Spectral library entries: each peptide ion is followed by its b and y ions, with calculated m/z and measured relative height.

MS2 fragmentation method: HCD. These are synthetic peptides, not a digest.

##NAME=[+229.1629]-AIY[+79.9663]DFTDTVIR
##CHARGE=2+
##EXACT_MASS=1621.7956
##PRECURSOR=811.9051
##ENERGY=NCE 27
#mz | height | ion
175.119 | 39 | y1
288.203 | 10 | y2
301.207 | 36 | b1
414.291 | 15 | b2
488.319 | 100 | y4
603.346 | 8 | y5
657.321 | 5 | b3
704.394 | 5 | y6
851.462 | 47 | y7
919.416 | 4 | b5
1020.464 | 7 | b6
1135.491 | 54 | b7
1209.519 | 5 | y9
1322.603 | 15 | y10
1448.691 | 14 | b10

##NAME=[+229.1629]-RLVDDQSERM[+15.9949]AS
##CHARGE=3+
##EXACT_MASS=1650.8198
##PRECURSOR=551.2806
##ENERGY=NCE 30
#mz | height | ion
106.050 | 2 | y1
177.087 | 1 | y2
193.639 | 2 | b1(2+)
299.716 | 2 | b3(2+)
324.122 | 1 | y3
357.229 | 53 | b4(2+)
414.742 | 100 | b5(2+)
478.772 | 6 | b6(2+)
480.223 | 3 | y4
586.809 | 8 | b8(2+)
609.266 | 2 | y5
664.860 | 2 | b9(2+)
696.298 | 4 | y6
824.357 | 16 | y7
828.478 | 1 | b5
939.384 | 9 | y8

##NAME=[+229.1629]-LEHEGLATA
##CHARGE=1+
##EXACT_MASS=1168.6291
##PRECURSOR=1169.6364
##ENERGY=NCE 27
#mz | height | ion
343.254 | 8 | b1
472.297 | 37 | b2
609.356 | 47 | b3
698.347 | 32 | y7
738.398 | 93 | b4
795.420 | 29 | b5
827.389 | 16 | y8
908.504 | 89 | b6
979.541 | 100 | b7
1080.589 | 40 | b8

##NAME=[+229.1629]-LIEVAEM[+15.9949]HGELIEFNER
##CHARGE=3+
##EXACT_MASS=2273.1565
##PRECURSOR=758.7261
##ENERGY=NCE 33
#mz | height | ion
175.119 | 35 | y1
343.254 | 22 | b1
418.204 | 9 | y3
456.338 | 17 | b2
565.273 | 30 | y4
584.815 | 26 | b8(2+)
585.381 | 35 | b3
613.326 | 30 | b9(2+)
622.307 | 74 | y10(2+)
677.847 | 70 | b10(2+)
684.449 | 48 | b4
694.315 | 52 | y5
695.825 | 13 | y11(2+)
734.389 | 39 | b11(2+)
755.486 | 65 | b5
790.931 | 9 | b12(2+)
795.865 | 4 | y13(2+)
807.400 | 61 | y6
855.453 | 17 | b13(2+)
884.529 | 100 | b6
920.484 | 52 | y7
1031.564 | 30 | b7
1049.526 | 35 | y8
1050.530 | 26 | b16(2+)
1106.548 | 100 | y9
1243.607 | 26 | y10

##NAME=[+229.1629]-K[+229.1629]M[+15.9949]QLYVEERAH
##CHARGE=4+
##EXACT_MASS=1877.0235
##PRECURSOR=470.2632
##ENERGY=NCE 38
#mz | height | ion
156.077 | 82 | y1
192.111 | 3 | y3(2+)
227.114 | 7 | y2
256.632 | 9 | y4(2+)
294.218 | 13 | b1(2+)
321.154 | 3 | y5(2+)
367.735 | 40 | b2(2+)
370.688 | 5 | y6(2+)
383.215 | 10 | y3
431.765 | 100 | b3(2+)
488.307 | 57 | b4(2+)
512.258 | 30 | y4
551.313 | 4 | b9(3+)
569.838 | 25 | b5(2+)
574.992 | 2 | b10(3+)
619.373 | 4 | b6(2+)
641.300 | 62 | y5
740.369 | 42 | y6
903.432 | 14 | y7

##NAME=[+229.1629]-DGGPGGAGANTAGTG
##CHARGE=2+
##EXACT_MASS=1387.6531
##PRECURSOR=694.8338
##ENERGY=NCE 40
#mz | height | ion
177.087 | 14 | y2
234.108 | 4 | y3
345.197 | 21 | b1
402.219 | 10 | b2
459.240 | 46 | b3
556.293 | 8 | b4
613.314 | 34 | b5
670.336 | 100 | b6
741.373 | 66 | b7
798.394 | 93 | b8
869.431 | 59 | b9
983.474 | 27 | b10
1084.522 | 5 | b11
1155.559 | 2 | b12

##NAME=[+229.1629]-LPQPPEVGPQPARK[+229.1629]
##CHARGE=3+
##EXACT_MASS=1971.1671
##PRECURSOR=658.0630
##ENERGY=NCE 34
#mz | height | ion
343.254 | 100 | b1
350.737 | 3 | y4(2+)
376.276 | 5 | y1
440.307 | 2 | b2
463.293 | 3 | y6(2+)
491.803 | 3 | y7(2+)
541.338 | 15 | y8(2+)
568.366 | 12 | b3
654.385 | 5 | y10(2+)
702.912 | 43 | y11(2+)
815.467 | 27 | y13(2+)

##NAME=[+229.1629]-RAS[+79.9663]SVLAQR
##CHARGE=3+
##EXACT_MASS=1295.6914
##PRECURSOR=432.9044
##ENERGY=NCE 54
#mz | height | ion
175.119 | 100 | y1
193.639 | 97 | b1(2+)
229.158 | 8 | b2(2+)
293.687 | 11 | y5(2+)
303.178 | 14 | y2
312.657 | 2 | b3(2+)
374.215 | 40 | y3
386.271 | 9 | b1
457.308 | 4 | b2
487.299 | 23 | y4
586.367 | 10 | y5
673.399 | 2 | y6